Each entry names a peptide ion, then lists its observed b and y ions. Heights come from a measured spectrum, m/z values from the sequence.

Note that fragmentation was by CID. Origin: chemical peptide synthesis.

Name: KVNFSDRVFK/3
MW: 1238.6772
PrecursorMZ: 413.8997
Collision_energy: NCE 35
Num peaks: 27
147.113 47 y1
197.128 6 y3++
228.171 7 b2
245.145 3 b4++
275.179 137 y4++
288.661 1 b5++
294.181 20 y2
332.692 6 y5++
342.214 8 b3
376.208 13 y6++
393.250 18 y3
424.225 9 b7++
449.743 52 y7++
473.759 26 b8++
489.282 25 b4
506.764 329 y8++
547.293 172 b9++
549.351 24 y4
556.298 999 y9++
576.314 2 b5
664.378 13 y5
691.341 22 b6
751.410 23 y6
847.442 1 b7
898.478 10 y7
946.510 1 b8
1012.521 1 y8

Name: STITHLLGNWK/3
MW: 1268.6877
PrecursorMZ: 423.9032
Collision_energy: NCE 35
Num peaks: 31
147.113 2 y1
167.100 1 y2++
189.087 75 b2
224.121 1 y3++
252.632 2 y4++
270.642 2 b5++
302.171 4 b3
309.174 6 y5++
327.184 4 b6++
333.192 3 y2
365.716 37 y6++
383.727 21 b7++
403.219 11 b4
412.237 41 b8++
434.245 35 y7++
447.235 3 y3
469.259 1 b9++
484.769 162 y8++
504.257 81 y4
540.278 7 b5
541.311 999 y9++
562.298 4 b10++
591.835 22 y10++
617.341 43 y5
653.362 6 b6
730.425 9 y6
766.446 1 b7
823.467 1 b8
867.484 1 y7
937.510 1 b9
968.531 1 y8

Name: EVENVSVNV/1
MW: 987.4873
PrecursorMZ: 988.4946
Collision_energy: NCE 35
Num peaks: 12
331.198 10 y3
358.161 16 b3
418.230 21 y4
472.204 67 b4
517.298 35 y5
571.272 651 b5
631.341 89 y6
658.304 218 b6
757.373 999 b7
760.384 86 y7
859.452 4 y8
871.416 460 b8

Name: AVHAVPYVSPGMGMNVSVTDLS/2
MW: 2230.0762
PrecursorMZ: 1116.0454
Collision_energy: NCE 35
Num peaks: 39
334.161 6 y3
379.209 135 b4
435.209 43 y4
478.277 543 b5
534.277 26 y5
539.788 1 b11++
575.330 13 b6
605.308 4 b12++
621.309 69 y6
720.377 31 y7
738.393 143 b7
756.360 44 b15++
805.895 128 b16++
834.420 55 y8
837.462 801 b8
924.494 682 b9
965.461 11 y9
1021.547 16 b10
1022.482 79 y10
1030.993 13 y20++
1078.568 41 b11
1080.527 27 y21++
1153.523 19 y11
1209.609 269 b12
1210.544 160 y12
1266.630 47 b13
1307.597 862 y13
1394.629 999 y14
1397.670 217 b14
1493.697 110 y15
1511.713 96 b15
1610.782 519 b16
1656.761 7 y16
1697.814 112 b17
1753.813 605 y17
1796.882 235 b18
1852.882 11 y18
1897.930 6 b19
1923.919 8 y19

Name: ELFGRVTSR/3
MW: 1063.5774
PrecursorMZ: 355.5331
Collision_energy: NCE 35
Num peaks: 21
131.579 1 y2++
175.119 7 y1
182.103 17 y3++
231.637 14 y4++
243.134 12 b2
262.151 51 y2
302.166 1 b5++
309.688 47 y5++
338.198 999 y6++
351.700 1 b6++
363.199 290 y3
390.202 1 b3
402.224 7 b7++
411.733 263 y7++
445.740 1 b8++
447.224 1 b4
462.267 21 y4
468.275 2 y8++
618.368 1 y5
702.393 1 b6
803.441 1 b7

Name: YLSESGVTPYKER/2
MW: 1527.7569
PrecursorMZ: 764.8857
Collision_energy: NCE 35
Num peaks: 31
277.155 83 b2
304.162 55 y2
364.187 41 b3
397.214 20 y6++
432.257 62 y3
446.748 1 y7++
475.259 76 y8++
493.229 24 b4
518.775 196 y9++
580.261 23 b5
583.296 119 y10++
595.320 37 y4
613.309 5 b11++
626.812 999 y11++
637.283 22 b6
677.830 8 b12++
683.354 195 y12++
692.373 894 y5
736.351 86 b7
793.420 901 y6
837.399 59 b8
892.489 174 y7
934.452 8 b9
949.510 540 y8
1036.542 575 y9
1097.515 16 b10
1165.585 110 y10
1225.610 20 b11
1252.617 377 y11
1354.652 95 b12
1365.701 4 y12

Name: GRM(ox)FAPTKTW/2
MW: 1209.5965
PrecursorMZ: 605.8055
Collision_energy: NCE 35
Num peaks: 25
205.097 52 y1
214.130 11 b2
290.139 2 b5++
306.145 273 y2
338.665 7 b6++
352.192 3 y6++
361.165 9 b3
389.189 8 b7++
425.727 3 y7++
434.240 50 y3
453.237 91 b8++
499.244 10 y8++
503.761 999 b9++
508.234 37 b4
535.287 17 y4
577.295 14 y9++
579.271 407 b5
632.340 169 y5
676.324 16 b6
703.377 27 y6
777.371 217 b7
850.446 11 y7
905.466 605 b8
997.481 12 y8
1006.514 19 b9